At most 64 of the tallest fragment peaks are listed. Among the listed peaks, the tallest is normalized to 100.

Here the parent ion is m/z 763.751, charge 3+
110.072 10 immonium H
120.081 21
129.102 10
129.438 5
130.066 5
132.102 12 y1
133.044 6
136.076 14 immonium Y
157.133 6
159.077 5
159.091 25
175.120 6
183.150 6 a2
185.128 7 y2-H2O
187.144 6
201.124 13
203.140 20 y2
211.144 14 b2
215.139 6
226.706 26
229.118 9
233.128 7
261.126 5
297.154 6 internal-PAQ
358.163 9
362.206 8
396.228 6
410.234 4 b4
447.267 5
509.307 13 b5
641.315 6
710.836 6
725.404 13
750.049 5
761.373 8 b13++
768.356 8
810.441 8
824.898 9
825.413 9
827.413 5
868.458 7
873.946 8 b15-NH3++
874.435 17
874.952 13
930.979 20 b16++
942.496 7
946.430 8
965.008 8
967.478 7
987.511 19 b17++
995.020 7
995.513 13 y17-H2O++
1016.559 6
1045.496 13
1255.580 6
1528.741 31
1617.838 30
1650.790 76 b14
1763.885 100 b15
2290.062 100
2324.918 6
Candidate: LPAQVPMEYNHLQEIPIIAL, very high
Modifications: none
Molecular formula: C106H169N25O29S
Calculated monoisotopic mass: 2288.2239 Da
Bond coverage: 10 of 19
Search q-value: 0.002
Species: Homo sapiens
Measured neutral mass: 2288.231 Da
Order not fixed by the main ion series: L1-P2, A3-Q4, P6-Q13

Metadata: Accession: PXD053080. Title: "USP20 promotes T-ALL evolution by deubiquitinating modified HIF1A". This sample is of Homo sapiens origin. Protease for the digest: trypsin. Spectra were acquired on Orbitrap Exploris 480. Charge deconvolution was applied to those fragments whose charge was readable.